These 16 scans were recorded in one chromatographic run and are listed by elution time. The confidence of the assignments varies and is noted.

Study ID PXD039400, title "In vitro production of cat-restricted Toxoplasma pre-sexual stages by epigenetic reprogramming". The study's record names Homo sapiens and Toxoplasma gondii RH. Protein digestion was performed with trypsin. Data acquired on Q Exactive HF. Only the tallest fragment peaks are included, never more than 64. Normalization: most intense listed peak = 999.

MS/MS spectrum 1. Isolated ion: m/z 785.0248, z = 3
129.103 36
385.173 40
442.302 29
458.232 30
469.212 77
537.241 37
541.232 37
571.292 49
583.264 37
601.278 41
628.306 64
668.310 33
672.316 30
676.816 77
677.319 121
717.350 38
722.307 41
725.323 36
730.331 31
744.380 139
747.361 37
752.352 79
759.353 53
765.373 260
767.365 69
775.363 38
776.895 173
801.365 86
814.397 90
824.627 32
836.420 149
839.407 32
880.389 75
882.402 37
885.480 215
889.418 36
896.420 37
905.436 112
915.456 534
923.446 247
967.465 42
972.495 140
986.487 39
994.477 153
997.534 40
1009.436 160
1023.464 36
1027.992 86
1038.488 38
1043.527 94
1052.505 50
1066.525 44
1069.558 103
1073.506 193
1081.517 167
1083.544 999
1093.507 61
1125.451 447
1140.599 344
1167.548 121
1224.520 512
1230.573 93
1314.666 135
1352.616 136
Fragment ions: [(765.37, "y8"), (923.45, "y10"), (1081.52, "y12"), (994.48, "y11"), (836.42, "y9"), (905.44, "y10-H2O"), (801.37, "b8"), (880.39, "b9-H2O"), (1038.49, "b11-H2O"), (747.36, "y8-H2O"), (541.23, "b6-H2O"), (889.42, "y19-NH3^2"), (129.10, "y1-H2O"), (672.32, "b7")]
Possible peptides:
1. AEAATDLEPSAESSASASSSNATAK - 0.90
Mods: none
Share of listed intensity explained: 19%
Bond coverage: 7 of 24
Residues whose order the peaks leave open: A1-L7, P9-S13, S18-K25

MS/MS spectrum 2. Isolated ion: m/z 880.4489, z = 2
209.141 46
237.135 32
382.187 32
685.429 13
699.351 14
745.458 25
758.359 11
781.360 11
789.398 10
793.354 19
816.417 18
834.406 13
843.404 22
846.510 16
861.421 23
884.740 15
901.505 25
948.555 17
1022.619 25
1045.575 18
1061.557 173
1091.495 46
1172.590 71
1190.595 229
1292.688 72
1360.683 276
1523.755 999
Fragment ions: [(1523.76, "y13"), (1360.68, "y12"), (1190.60, "y10"), (1061.56, "y9"), (1172.59, "y10-H2O"), (209.14, "a2"), (237.14, "b2"), (382.19, "b3-H2O"), (901.51, "y8"), (699.35, "b6"), (685.43, "y6")]
Possible peptides:
1. HVYGIEC(cam)SEIVNIAR - 0.90
Mods: carbamidomethylation on C7
Share of listed intensity explained: 84%
Bond coverage: 6 of 14
From protein: Arginine N-methyltransferase 1 (BN1205_070430, B9QLS1)
Position in protein: 132-146
Residues whose order the peaks leave open: H1-V2, G4-I5, S8-E9, I10-R15

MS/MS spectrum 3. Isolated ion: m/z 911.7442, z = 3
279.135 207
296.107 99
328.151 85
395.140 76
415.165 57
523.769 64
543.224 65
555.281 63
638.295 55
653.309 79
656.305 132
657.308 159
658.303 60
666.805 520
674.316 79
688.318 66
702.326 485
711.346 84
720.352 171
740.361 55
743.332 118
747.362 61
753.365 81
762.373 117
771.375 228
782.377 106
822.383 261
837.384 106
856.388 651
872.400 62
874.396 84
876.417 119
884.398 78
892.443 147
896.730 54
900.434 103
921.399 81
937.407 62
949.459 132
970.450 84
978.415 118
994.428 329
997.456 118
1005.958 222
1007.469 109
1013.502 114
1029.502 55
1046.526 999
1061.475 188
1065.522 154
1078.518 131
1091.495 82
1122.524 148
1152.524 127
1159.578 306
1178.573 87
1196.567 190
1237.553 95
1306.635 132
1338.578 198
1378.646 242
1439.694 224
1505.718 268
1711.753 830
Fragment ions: [(1711.75, "y15"), (856.39, "y15^2"), (994.43, "y9"), (822.38, "y7"), (1005.96, "y18^2"), (1338.58, "y12"), (1196.57, "y22-H2O^2"), (1061.48, "y19-NH3^2"), (1122.52, "y10"), (743.33, "y13^2"), (997.46, "y18-NH3^2"), (296.11, "a2"), (1237.55, "y11"), (970.45, "y17^2"), (395.14, "b3"), (937.41, "y8")]
Possible peptides:
1. C(cam)YASLQAVEPEFTDKGDGTIESC(cam)R - 0.90
Mods: carbamidomethylation on C1 and carbamidomethylation on C23
Share of listed intensity explained: 34%
Bond coverage: 11 of 23
From protein: CCDC25 protein (BN1205_069070, B6KF29)
Position in protein: 192-215
Residues whose order the peaks leave open: C1-A3, S4-Q6, V8-E9, P10-E11, G18-R24

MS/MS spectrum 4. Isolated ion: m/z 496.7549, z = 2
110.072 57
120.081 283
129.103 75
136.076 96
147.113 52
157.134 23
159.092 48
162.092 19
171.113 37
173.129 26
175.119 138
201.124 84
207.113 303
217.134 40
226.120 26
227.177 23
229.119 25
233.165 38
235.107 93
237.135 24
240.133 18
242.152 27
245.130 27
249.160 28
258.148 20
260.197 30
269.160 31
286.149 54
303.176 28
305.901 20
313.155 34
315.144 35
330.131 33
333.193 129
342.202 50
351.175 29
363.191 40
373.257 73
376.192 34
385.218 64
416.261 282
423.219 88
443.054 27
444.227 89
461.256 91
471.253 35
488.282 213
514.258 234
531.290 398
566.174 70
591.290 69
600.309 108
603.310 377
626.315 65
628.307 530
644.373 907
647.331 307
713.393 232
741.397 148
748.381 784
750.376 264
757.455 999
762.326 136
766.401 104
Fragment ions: [(748.38, "y5"), (647.33, "y4"), (120.08, "Imm-F"), (333.19, "y2"), (461.26, "y3"), (444.23, "y3-NH3"), (423.22, "y6^2"), (129.10, "y1-H2O"), (147.11, "y1"), (159.09, "Imm-W"), (217.13, "a2"), (245.13, "b2")]
Possible peptides:
1. FPTWQWK - 0.99
Mods: none
Share of listed intensity explained: 23%
Bond coverage: 6 of 6
From protein: Autophagocytosis associated protein, putative (BN1205_061200, B9Q737)
Position in protein: 112-118
Residues whose order the peaks leave open: none

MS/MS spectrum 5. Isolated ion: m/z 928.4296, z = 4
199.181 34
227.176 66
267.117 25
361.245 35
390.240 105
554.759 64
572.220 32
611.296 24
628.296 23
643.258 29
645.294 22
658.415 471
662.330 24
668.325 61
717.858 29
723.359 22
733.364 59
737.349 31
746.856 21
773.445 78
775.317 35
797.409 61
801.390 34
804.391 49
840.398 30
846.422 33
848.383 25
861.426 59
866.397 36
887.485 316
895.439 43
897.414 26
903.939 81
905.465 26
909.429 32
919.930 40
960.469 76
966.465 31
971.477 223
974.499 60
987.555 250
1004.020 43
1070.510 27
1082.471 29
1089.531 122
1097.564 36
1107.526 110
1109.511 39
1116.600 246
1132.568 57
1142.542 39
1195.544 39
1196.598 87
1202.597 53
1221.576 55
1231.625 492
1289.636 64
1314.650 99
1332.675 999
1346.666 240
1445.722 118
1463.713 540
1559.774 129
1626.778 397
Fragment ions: [(1089.53, "y9-H2O"), (1107.53, "y9"), (960.47, "y8"), (797.41, "y7"), (1221.58, "y10"), (1070.51, "b19-NH3^2"), (611.30, "y10^2")]
Possible peptides:
1. QFAEDSGPM(ox)AHPIRPETYIAM(ox)DNFYTATVYDK - 0.60

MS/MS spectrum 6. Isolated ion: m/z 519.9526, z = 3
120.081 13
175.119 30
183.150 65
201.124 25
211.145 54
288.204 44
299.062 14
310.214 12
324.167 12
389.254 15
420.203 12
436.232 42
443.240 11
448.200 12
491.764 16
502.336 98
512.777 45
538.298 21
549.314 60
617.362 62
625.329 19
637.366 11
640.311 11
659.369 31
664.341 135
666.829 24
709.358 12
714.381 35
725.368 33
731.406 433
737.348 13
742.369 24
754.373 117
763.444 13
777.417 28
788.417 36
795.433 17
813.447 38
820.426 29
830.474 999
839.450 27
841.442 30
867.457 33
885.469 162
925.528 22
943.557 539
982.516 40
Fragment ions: [(664.34, "y5"), (549.31, "y4"), (436.23, "y3"), (175.12, "y1"), (820.43, "y7"), (538.30, "b5"), (795.43, "b8"), (120.08, "Imm-F"), (324.17, "b3"), (637.37, "b6")]
Possible peptides:
1. SVHLTVTGVDLFNR - 0.90
Mods: none
Share of listed intensity explained: 10%
Bond coverage: 9 of 13
Residues whose order the peaks leave open: S1-H3, L4-T5, F12-N13

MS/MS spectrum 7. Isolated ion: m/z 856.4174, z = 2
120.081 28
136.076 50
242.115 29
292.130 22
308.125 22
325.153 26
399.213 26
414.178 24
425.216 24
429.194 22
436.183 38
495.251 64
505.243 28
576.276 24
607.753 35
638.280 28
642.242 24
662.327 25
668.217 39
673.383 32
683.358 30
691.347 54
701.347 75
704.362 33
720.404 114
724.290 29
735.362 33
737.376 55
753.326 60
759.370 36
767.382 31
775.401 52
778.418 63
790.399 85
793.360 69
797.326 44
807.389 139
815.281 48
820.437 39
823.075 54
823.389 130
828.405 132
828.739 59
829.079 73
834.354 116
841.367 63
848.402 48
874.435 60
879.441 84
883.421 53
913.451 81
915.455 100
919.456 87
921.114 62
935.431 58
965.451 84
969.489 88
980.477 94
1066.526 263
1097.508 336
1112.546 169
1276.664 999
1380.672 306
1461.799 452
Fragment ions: [(1276.66, "y11"), (1066.53, "y9"), (919.46, "y8"), (691.35, "y6"), (136.08, "Imm-Y"), (436.18, "b4"), (120.08, "Imm-F"), (308.13, "b3")]
Possible peptides:
1. SGYQPLFEVSEAAWK - 0.90
Mods: none
Share of listed intensity explained: 27%
Bond coverage: 5 of 14
From protein: Nucleolar complex-associated protein 3 N-terminal domain-containing protein (BN1205_071560, B6KRY2)
Position in protein: 184-198
Residues whose order the peaks leave open: S1-Y3, P5-L6, E8-V9, S10-K15

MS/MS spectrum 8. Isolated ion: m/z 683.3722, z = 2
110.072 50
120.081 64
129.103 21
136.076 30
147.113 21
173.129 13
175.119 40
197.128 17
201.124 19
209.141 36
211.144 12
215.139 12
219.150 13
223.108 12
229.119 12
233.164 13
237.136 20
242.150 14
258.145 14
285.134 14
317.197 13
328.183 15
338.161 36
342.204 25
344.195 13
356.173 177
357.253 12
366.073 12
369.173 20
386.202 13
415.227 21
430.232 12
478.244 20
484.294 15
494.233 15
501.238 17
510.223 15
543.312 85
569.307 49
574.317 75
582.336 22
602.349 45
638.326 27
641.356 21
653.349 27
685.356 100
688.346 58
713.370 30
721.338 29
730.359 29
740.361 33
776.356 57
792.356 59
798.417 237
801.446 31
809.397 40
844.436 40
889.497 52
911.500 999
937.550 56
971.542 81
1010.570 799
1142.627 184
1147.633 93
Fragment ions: [(911.50, "y7"), (1010.57, "y8"), (798.42, "y6"), (356.17, "b3"), (1147.63, "y9"), (574.32, "y9^2"), (120.08, "Imm-F"), (110.07, "Imm-H"), (175.12, "y1"), (209.14, "internal HV-CO"), (338.16, "b3-H2O"), (582.34, "y4"), (237.14, "internal HV"), (201.12, "internal LD-CO"), (285.13, "internal FH"), (229.12, "internal LD")]
Possible peptides:
1. AFHVLDTFIFR - 0.99
Mods: none
Share of listed intensity explained: 63%
Bond coverage: 6 of 10
From protein: UDP-galactose transporter family protein (BN1205_057930, B9QJ78)
Position in protein: 137-147
Residues whose order the peaks leave open: A1-F2, D6-T7, F8-F10

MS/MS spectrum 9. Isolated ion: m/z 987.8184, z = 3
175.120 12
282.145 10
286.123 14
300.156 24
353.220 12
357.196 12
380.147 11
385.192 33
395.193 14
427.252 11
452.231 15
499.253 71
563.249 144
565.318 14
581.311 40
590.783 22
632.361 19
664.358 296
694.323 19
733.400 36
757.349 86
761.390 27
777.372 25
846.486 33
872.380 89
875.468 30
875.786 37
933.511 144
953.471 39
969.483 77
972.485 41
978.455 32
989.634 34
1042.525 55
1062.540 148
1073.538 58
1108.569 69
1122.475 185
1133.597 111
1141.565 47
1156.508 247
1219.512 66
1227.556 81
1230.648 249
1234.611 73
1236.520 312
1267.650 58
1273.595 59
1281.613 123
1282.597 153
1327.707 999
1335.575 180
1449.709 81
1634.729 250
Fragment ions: [(1327.71, "y12"), (664.36, "y12^2"), (1634.73, "b15"), (1230.65, "y11"), (933.51, "y8"), (1133.60, "y10"), (1273.60, "y23-NH3^2"), (1042.53, "y19^2"), (733.40, "y6"), (846.49, "y7"), (300.16, "b3"), (632.36, "y5"), (395.19, "internal PPAE"), (175.12, "y1"), (282.15, "b3-H2O")]
Possible peptides:
1. EGLVNSYDALRDEGDPPAESLTC(cam)ILAR - 0.90
Mods: carbamidomethylation on C23
Share of listed intensity explained: 45%
Bond coverage: 10 of 26
From protein: Uncharacterized protein (BN1205_038190, A0A125YSL9)
Position in protein: 119-145
Residues whose order the peaks leave open: E1-L3, V4-D8, A9-D15, A18-E19, C23-A26

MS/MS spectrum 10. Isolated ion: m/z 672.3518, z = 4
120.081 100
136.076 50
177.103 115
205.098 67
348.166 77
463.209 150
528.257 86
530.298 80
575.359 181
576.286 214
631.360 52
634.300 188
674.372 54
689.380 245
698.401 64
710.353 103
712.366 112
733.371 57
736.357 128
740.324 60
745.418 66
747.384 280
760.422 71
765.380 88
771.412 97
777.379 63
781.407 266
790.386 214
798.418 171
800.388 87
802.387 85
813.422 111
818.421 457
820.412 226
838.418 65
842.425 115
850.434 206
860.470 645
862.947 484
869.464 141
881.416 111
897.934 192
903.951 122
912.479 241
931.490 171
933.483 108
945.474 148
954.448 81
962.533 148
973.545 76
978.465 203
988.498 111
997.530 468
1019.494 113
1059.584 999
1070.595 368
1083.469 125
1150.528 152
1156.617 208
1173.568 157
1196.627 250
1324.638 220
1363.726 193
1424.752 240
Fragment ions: [(1059.58, "y10"), (862.95, "b17^2"), (997.53, "y18^2"), (781.41, "y14^2"), (1196.63, "y11"), (912.48, "y16^2"), (1424.75, "y13"), (1156.62, "y22^2"), (575.36, "y5"), (962.53, "y9"), (903.95, "y16-NH3^2"), (177.10, "a2"), (120.08, "Imm-F"), (771.41, "y22^3"), (528.26, "b7-H2O"), (530.30, "y10^2"), (760.42, "y7"), (205.10, "b2"), (733.37, "y20^3"), (136.08, "Imm-Y")]
Possible peptides:
1. GFLGGGGFGLVYHVEHPTTGQPFALK - 0.90
Mods: none
Share of listed intensity explained: 38%
Bond coverage: 12 of 25
Residues whose order the peaks leave open: G1-F2, L3-G4, G7-F8, G9-L10, V11-Y12, V14-E15, G20-Q21, P22-K26
Likely co-fragmented peptide: YYGGAEVVDEIELLC(cam)QR (3+, m/z 671.99): y3 463.21, y5 689.38, b7 740.32, y6 818.42, b10 1083.47

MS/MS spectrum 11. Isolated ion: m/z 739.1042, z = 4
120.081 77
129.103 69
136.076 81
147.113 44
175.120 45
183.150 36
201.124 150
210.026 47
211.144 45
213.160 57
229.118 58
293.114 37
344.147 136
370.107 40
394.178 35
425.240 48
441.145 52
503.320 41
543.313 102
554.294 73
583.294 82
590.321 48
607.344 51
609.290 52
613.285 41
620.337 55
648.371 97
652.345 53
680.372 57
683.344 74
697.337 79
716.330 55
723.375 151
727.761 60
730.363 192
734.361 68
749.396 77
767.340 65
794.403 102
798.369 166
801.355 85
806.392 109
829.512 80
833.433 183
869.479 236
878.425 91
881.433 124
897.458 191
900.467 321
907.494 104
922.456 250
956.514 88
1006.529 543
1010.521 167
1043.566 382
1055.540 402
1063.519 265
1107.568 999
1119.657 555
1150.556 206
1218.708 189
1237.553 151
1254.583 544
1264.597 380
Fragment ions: [(1107.57, "y9"), (1010.52, "y8"), (798.37, "y6"), (136.08, "Imm-Y"), (120.08, "Imm-F"), (683.34, "y5"), (554.29, "y9^2"), (129.10, "y1-H2O"), (147.11, "y1")]
Possible peptides:
1. GGGEYEFTSIDRNEYKPLVDFLM(ox)EK - 0.60

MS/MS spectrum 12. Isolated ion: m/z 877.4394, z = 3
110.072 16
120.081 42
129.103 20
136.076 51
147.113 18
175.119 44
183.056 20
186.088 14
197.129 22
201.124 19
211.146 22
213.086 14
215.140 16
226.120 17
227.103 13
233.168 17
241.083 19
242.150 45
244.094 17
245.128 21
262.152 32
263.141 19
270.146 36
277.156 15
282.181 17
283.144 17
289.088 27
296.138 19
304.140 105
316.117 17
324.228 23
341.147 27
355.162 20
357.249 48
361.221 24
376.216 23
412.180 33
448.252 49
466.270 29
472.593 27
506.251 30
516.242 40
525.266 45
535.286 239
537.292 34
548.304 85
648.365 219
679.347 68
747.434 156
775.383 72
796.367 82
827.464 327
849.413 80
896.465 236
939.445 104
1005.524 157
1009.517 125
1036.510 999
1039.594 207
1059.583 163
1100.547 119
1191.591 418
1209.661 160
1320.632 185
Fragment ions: [(1191.59, "y11"), (535.29, "y5"), (648.37, "y6"), (1320.63, "y12"), (1005.52, "y9"), (747.43, "y7"), (136.08, "Imm-Y"), (448.25, "y4"), (175.12, "y1"), (262.15, "y2"), (361.22, "y3"), (245.13, "y2-NH3"), (316.12, "internal EGE")]
Possible peptides:
1. GTYVLAEYTAIQEGEEEVLSSVSR - 0.90
Mods: none
Share of listed intensity explained: 30%
Bond coverage: 10 of 23
From protein: Synaptobrevin protein (TGVEG_248100, A0A125YT09)
Position in protein: 46-69
Residues whose order the peaks leave open: G1-Q12, G14-E15

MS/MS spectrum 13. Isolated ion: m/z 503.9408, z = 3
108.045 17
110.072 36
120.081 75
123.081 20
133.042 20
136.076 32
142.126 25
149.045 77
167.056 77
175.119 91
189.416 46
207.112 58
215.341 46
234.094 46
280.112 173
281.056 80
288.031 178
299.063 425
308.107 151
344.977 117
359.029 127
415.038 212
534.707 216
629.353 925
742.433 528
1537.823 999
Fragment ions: [(629.35, "y5"), (742.43, "y6"), (280.11, "a2"), (308.11, "b2"), (175.12, "y1"), (120.08, "Imm-F"), (110.07, "Imm-H"), (133.04, "a1")]
Possible peptides:
1. C(cam)FIFSLIGLHFR - 0.90
Mods: carbamidomethylation on C1
Share of listed intensity explained: 42%
Bond coverage: 4 of 11
Residues whose order the peaks leave open: C1-F2, I3-L6, G8-F11

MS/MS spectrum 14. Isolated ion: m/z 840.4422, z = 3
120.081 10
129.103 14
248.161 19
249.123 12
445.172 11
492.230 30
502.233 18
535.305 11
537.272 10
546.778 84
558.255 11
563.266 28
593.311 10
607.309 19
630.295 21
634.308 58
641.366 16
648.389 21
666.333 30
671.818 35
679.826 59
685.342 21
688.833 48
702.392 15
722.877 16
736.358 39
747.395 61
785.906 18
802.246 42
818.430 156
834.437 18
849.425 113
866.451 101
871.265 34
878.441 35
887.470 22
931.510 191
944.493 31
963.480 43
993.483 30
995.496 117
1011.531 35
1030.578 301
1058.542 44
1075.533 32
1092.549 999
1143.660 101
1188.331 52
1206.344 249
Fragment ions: [(1092.55, "b9-H2O"), (1030.58, "y10"), (931.51, "y9"), (818.43, "y8"), (1143.66, "y11"), (546.78, "b9-H2O^2"), (747.40, "y7"), (679.83, "b11-H2O^2"), (634.31, "y6"), (688.83, "b11^2"), (736.36, "b12-H2O^2"), (878.44, "b15-NH3^2"), (993.48, "b8-H2O"), (492.23, "y4"), (563.27, "y5"), (630.30, "b5-H2O"), (248.16, "y2"), (502.23, "b4-H2O"), (834.44, "precursor-H2O^3"), (785.91, "b13-H2O^2"), (129.10, "y1-H2O"), (249.12, "a2"), (120.08, "Imm-F")]
Possible peptides:
1. EFKDQYLSVEHLVLALAAEDTK - 0.90
Mods: none
Share of listed intensity explained: 67%
Bond coverage: 9 of 21
Residues whose order the peaks leave open: E1-H11, E19-D20, T21-K22

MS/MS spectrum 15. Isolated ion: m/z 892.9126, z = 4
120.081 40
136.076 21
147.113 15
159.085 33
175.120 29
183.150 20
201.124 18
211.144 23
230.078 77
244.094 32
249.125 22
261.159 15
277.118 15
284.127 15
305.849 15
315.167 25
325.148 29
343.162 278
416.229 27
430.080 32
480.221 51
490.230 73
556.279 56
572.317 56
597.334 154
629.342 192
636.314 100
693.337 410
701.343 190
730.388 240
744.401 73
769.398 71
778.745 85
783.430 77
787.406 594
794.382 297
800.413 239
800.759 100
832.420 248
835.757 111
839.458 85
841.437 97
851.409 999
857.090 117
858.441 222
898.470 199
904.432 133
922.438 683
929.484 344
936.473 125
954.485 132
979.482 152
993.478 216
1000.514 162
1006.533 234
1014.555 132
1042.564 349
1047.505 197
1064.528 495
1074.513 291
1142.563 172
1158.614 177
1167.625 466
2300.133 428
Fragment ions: [(851.41, "y9"), (922.44, "y10"), (787.41, "y9-CH4SO"), (1064.53, "y12"), (693.34, "y7"), (929.48, "y11-CH4SO"), (794.38, "y8"), (343.16, "b3"), (730.39, "y8-CH4SO"), (858.44, "y10-CH4SO"), (993.48, "y11"), (1047.51, "b9-H2O"), (629.34, "y7-CH4SO"), (701.34, "b12^2"), (1000.51, "y12-CH4SO"), (904.43, "y10-H2O"), (636.31, "y6"), (230.08, "b2"), (490.23, "b4"), (572.32, "y6-CH4SO"), (480.22, "y4"), (120.08, "Imm-F"), (175.12, "y1"), (325.15, "b3-H2O"), (416.23, "y4-CH4SO"), (315.17, "a3")]
Possible peptides:
1. NDLFLSEVFHQAMVDVNEEGTEAAAGTGGVM(ox)TGR - 0.90
Mods: oxidation on M31
Share of listed intensity explained: 57%
Bond coverage: 13 of 33
From protein: Plasminogen activator inhibitor 2 (SERPINB2, P05120)
Position in protein: 347-380
Residues whose order the peaks leave open: N1-D2, L5-A12, M13-E22, G29-V30, M31-G33

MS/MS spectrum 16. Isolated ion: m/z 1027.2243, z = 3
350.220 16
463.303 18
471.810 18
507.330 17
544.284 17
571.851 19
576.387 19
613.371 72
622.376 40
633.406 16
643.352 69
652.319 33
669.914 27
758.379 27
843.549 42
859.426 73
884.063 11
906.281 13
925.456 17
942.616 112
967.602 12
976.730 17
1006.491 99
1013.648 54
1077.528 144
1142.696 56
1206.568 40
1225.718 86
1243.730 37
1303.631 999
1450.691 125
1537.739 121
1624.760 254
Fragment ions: [(1303.63, "y12"), (1624.76, "y15"), (1077.53, "y10"), (1450.69, "y13"), (1537.74, "y14"), (942.62, "b9"), (1006.49, "y9"), (1225.72, "b12-H2O"), (859.43, "y8"), (613.37, "b12-H2O^2"), (643.35, "y6"), (1142.70, "b11"), (1013.65, "b10"), (843.55, "b8"), (622.38, "b12^2"), (1206.57, "y11"), (1243.73, "b12"), (652.32, "y12^2"), (669.91, "b13-H2O^2"), (758.38, "y7"), (571.85, "b11^2"), (576.39, "b5"), (463.30, "b4"), (471.81, "b9^2"), (507.33, "b10^2"), (544.28, "y5"), (633.41, "b6"), (350.22, "b3")]
Possible peptides:
1. VIHILGPLVAETLVSSFPEAFTDVSQGPR - 0.99
Mods: none
Share of listed intensity explained: 97%
Bond coverage: 20 of 28
From protein: Putative transmembrane protein (BN1205_096980, B6K8Y3)
Position in protein: 399-427
Residues whose order the peaks leave open: V1-H3, P7-L8, L13-V14, S25-R29